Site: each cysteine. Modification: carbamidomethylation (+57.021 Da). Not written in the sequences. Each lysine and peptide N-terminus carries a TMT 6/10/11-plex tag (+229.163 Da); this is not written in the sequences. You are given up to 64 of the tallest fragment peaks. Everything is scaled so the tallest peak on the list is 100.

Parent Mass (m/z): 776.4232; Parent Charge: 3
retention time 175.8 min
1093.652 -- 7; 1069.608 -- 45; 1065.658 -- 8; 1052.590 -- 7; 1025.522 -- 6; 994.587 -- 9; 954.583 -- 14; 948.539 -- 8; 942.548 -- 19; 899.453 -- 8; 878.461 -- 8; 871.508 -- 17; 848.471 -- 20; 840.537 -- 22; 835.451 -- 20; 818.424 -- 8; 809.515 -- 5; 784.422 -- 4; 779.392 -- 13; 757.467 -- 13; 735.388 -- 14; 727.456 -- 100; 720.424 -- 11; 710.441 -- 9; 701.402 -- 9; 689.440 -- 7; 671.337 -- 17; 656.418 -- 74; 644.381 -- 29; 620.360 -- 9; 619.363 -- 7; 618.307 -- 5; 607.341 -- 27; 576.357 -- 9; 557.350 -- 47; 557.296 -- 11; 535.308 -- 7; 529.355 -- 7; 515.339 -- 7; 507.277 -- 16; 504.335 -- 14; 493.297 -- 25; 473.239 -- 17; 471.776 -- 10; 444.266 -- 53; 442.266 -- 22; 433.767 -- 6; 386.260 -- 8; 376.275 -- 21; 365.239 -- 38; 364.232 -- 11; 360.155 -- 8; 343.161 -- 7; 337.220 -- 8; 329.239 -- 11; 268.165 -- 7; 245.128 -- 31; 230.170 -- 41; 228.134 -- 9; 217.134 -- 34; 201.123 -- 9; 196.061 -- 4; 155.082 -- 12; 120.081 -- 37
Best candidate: ITAELNAFNVFVCDQK
Estimated confidence: confident
Formula: C99[13C]8H169N23[15N]2O30S | Monoisotopic mass: 2326.2397 Da | Intensity explained: 20% | Backbone bonds with an ion: 11 of 15 | Source protein: Intermembrane lipid transfer protein VPS13C (VPS13C, Q709C8) | Protein's organism: Homo sapiens | Measured neutral mass: 2326.248 Da | Order not shown by the fragments: I1-A3, F8-V10
Peaks accounted for: 120.081 -> Imm-F, 230.170 -> whole tag, 376.275 -> y1, 504.335 -> y2, 515.339 -> b3, 619.363 -> y3, 644.381 -> b4, 757.467 -> b5, 779.392 -> y4, 871.508 -> b6, 878.461 -> y5, 942.548 -> b7, 1025.522 -> y6

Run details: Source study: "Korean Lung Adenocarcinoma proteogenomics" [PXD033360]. This sample is of Homo sapiens origin. Conditions of this sample: material: lung tissue; clinical group: never-smoker lung adenocarcinoma without EGFR or ALK alteration; extract: tryptic peptides, high-pH reversed-phase fraction, global proteome; fraction: 15. Protease used: trypsin. Instrument: Q Exactive; fragmentation: HCD.